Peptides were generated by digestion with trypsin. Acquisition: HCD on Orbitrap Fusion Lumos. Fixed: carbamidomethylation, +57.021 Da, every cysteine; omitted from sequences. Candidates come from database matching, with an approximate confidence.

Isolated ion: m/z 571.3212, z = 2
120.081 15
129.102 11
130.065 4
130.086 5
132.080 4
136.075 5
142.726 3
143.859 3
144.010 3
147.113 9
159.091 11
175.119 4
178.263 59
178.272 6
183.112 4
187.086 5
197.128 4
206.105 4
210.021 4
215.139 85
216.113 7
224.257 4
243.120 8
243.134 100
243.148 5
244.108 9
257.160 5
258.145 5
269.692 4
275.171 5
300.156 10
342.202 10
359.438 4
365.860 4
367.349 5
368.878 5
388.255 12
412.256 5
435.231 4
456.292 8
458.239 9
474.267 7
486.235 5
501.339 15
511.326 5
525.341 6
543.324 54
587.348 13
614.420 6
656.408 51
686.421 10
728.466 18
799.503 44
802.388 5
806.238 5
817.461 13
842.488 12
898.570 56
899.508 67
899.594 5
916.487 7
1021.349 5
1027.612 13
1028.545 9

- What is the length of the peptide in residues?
  Number of residues: 10.

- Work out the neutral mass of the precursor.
  Result 1140.628 Da; calc: (m/z − 1.00728) × 2.

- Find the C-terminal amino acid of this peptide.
  That is arginine (R).

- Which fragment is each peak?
  b2 = 243.134, a2 = 215.139, y8 = 899.508, y5 = 543.324, y6 = 656.408, y7 = 842.488, imm. W = 159.091, b3 = 300.156, y9 = 1028.545, a4 = 458.239, internal GW = 244.108, y4 = 456.292, internal GW-CO = 216.113, b4 = 486.235, y1 = 175.119

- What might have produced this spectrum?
  1. LEGWLSLPAR	very high, 99%
Another precursor seems to contribute: LEVANLLLQK (2+, m/z 570.85): y1 = 147.113, y2 = 275.171, b3 = 342.202, y3 = 388.255, y4 = 501.339, y5 = 614.420, y6 = 728.466, y7 = 799.503, y8 = 898.570, y9 = 1027.612